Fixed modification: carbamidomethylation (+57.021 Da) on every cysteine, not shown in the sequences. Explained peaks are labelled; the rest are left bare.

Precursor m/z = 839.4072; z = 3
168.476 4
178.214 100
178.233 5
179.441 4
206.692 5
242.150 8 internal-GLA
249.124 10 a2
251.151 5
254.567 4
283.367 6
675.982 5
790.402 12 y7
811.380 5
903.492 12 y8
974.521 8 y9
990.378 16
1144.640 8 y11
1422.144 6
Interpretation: EFSQSFDAAM[+15.9949]K[+114.0429]GLALSNSDVIR [low, 60%]

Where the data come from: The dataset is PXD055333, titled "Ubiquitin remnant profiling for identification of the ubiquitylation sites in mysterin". The sample was sourced from Homo sapiens. The peptides result from digestion with trypsin. Instrument: Orbitrap Fusion Lumos (fragmentation by HCD).